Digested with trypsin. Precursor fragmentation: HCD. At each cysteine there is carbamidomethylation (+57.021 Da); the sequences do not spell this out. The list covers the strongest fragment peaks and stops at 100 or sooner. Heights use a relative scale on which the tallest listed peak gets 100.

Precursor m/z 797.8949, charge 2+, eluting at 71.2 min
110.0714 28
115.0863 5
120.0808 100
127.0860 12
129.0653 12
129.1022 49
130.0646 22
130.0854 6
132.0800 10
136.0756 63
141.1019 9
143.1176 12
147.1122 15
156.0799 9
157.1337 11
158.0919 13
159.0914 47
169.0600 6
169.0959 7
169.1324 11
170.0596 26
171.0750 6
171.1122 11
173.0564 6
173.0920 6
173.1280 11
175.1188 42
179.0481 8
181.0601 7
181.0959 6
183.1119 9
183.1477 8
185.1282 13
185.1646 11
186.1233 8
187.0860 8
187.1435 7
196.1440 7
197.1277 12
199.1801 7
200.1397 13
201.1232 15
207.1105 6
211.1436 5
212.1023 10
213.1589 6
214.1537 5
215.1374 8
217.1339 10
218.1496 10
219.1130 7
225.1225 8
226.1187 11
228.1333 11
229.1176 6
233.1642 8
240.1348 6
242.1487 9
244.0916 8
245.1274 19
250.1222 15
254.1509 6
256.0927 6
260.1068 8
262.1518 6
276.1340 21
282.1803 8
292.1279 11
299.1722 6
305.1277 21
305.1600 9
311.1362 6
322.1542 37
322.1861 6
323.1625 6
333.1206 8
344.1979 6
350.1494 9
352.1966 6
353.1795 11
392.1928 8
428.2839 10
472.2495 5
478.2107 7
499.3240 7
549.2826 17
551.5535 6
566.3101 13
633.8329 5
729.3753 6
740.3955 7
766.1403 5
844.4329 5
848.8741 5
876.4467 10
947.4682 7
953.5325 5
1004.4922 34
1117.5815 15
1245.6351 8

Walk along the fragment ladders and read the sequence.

The precursor ion (m/z 797.8949, charge 2+) has a neutral mass of 1593.775 Da.

y fragments, read from the C-terminus, starting with one water and one proton (19.018):
y1 175.1188: +156.1010 = R
y2 322.1861: +147.0673 = F
y4 566.3101: +244.1240 = a gap that fits F + P, or L/I + M (order open)
y5 729.3753: +163.0652 = Y
y6 876.4467: +147.0714 = F
y7 947.4682: +71.0215 = A
y8 1004.4922: +57.0240 = G
y9 1117.5815: +113.0893 = L/I
y10 1245.6351: +128.0536 = Q
Last y -> MH+ (whole peptide): 349.15 = a gap that fits W + Y (order open)

b series, N-terminal end first, starting from the mass of a proton (1.007):
b2 350.1494: +349.1421 = a gap that fits W + Y (order open)
b3 478.2107: +128.0613 = Q

From these steps alone: [gap 349.1421]QLGAFY[gap 244.1240]FR. Any L could be I.

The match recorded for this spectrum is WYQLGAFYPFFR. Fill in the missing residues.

349.1421 Da is WY, whose residues add up to 349.143.
244.1240 Da is PF, whose residues add up to 244.121.
Total: 1593.777 Da calculated, 1593.775 Da from the precursor.

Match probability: 0.99
Peak annotations: 175.1188 y1, 322.1861 y2, 566.3101 y4, 729.3753 y5, 876.4467 y6, 947.4682 y7, 1004.4922 y8, 1117.5815 y9, 1245.6351 y10, 350.1494 b2, 478.2107 b3, 158.0919 y1-NH3, 305.1600 y2-NH3, 549.2826 y4-NH3, 322.1542 a2, 242.1487 internal LGA, 276.1340 internal GAF, 299.1722 internal QLG, 120.0808 immonium F, 136.0756 immonium Y, 159.0914 immonium W